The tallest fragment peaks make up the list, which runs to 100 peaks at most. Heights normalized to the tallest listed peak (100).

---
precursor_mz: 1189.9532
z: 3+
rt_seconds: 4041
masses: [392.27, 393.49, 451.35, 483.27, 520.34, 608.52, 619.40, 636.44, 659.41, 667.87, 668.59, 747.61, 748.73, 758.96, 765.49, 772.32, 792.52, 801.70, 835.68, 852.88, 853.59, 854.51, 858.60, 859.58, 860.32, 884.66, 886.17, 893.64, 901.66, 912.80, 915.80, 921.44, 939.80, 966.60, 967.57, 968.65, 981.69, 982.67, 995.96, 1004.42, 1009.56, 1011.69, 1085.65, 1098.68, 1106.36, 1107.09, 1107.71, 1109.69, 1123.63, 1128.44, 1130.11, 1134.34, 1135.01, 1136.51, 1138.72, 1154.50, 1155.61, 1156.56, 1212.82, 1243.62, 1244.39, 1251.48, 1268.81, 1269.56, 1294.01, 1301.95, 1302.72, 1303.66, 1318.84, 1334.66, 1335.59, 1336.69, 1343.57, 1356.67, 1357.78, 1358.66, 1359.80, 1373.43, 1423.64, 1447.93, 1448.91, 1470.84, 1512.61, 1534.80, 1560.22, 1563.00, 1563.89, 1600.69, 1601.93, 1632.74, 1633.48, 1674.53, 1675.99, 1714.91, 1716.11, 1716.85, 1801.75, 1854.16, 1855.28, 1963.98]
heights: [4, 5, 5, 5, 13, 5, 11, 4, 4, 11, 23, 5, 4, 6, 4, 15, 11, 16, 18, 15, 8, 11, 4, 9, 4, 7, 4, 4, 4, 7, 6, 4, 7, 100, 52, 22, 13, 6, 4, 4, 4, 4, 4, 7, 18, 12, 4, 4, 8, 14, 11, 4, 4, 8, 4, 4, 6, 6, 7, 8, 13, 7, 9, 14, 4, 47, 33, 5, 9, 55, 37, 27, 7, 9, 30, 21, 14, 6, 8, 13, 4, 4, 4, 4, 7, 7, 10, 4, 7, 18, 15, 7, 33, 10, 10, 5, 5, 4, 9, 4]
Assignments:
b1 392.27
y1 451.35
b3 520.34
b4 619.40
y8++ 667.87
b12++ 801.70
b6-H2O or y4-NH3 835.68
b6 853.59
b14++ 901.66
b7 966.60
b7 isotope 967.57
y5 981.69
y5 isotope 982.67
y16++ 1106.36
y6 1109.69
y18-H2O++ 1244.39
y19++ 1301.95
y8 1334.66
y8 isotope 1335.59
b10 1357.78
b10 isotope 1358.66
y9 1447.93
y9 isotope 1448.91
y10 1563.00
b12 1601.93
b13 1714.91
b13 isotope 1716.11
y13 1854.16
Sequence: [+304.2054]-SGAVSFIPFM[+15.9949]PFISGFDLPQQEQC[+57.0215]LK[+304.2054] [near certain]
Modified residues: an iTRAQ 8-plex tag on the N-terminus, oxidation on M10, carbamidomethylation on C24 and an iTRAQ 8-plex tag on K26
Precursor error: -0.7 ppm
Share of listed intensity explained: 48%
Cleavages seen: 15 of 25
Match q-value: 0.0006
Protein match: Ifi47 protein (Ifi47, Q6NYB8)
Residues: 294-319
Measured neutral mass: 3566.838 Da

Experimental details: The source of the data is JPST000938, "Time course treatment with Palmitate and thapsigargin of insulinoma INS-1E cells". The analysed material came from Rattus rattus. Sample conditions: material: INS-1E insulinoma cells; strain: INS-1E. The protein sample was treated with trypsin for digestion. Instrument: LTQ Orbitrap Velos; fragmentation: CID. Fragment masses are of low resolution, good to about 0.5 m/z.